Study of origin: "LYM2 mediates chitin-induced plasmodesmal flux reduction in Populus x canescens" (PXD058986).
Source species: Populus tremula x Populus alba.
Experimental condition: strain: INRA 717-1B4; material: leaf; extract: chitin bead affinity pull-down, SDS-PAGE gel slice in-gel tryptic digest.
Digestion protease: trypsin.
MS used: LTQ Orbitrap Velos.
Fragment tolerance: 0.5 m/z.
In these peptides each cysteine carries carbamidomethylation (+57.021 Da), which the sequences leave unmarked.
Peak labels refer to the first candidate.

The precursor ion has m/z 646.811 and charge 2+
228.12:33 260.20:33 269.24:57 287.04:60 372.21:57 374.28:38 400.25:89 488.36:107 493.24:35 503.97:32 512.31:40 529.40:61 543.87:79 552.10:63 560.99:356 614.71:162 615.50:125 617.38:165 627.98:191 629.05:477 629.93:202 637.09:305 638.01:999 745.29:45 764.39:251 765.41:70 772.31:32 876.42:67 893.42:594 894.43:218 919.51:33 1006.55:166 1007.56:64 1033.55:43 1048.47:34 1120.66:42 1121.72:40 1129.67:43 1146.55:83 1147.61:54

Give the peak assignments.
260.20 -> y2 +LK, 374.28 -> y3 +N, 488.36 -> y4 +N, 617.38 -> y5 +E, 764.39 -> y6 +M[+15.9949], 893.42 -> y7 +E, 1006.55 -> y8 +L, 503.97 -> y8^2, 1120.66 -> y9 +N, 560.99 -> y9^2, 287.04 -> b3 +ATN, 400.25 -> b4 +L, 529.40 -> b5 +E, 919.51 -> b8 +M[+15.9949]EN, 1033.55 -> b9 +N, 1146.55 -> b10 +L, 876.42 -> y7-NH3, 269.24 -> b3-H2O, 512.31 -> b5-NH3, 372.21 -> a4, 638.01 -> p-H2O^2, 765.41 -> y6 M+1, 894.43 -> y7 M+1, 1007.56 -> y8 M+1, 1147.61 -> b10 M+1

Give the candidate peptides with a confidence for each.
ATNLEM[+15.9949]ENNLK, very strong